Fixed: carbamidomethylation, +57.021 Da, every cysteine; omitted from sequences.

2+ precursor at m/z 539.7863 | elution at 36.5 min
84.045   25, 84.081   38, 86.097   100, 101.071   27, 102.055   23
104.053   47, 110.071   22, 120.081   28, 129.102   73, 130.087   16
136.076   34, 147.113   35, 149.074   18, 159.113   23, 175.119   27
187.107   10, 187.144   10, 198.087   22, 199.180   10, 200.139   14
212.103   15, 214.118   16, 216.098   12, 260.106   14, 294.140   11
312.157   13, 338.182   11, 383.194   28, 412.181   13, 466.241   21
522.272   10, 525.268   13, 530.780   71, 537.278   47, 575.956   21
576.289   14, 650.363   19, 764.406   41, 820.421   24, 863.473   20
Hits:
1) QSVNLAQYR: confident
PTMs: none; Matched intensity: 53%; Bonds covered: 7 of 8; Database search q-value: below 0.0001; Observed mass: 1077.558 Da
Marked peaks: 84.045 is imm. Q-NH3 | 86.097 is imm. L/I | 101.071 is a1 | 136.076 is imm. Y | 159.113 is int(SV-CO) | 175.119 is y1 | 187.107 is int(SV) | 198.087 is b2-H2O | 214.118 is int(VN) | 216.098 is b2 | 338.182 is y2 | 412.181 is b4-NH3 | 466.241 is y3 | 525.268 is b5-NH3 | 530.780 is precursor-H2O++ | 537.278 is y4 | 650.363 is y5 | 764.406 is y6 | 863.473 is y7

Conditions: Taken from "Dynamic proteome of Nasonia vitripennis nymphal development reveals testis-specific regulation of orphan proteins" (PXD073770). Species: Nasonia vitripennis. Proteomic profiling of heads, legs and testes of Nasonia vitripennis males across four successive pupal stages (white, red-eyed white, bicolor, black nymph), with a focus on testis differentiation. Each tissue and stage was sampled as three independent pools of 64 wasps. The protease used was trypsin. The data come from Q Exactive HF.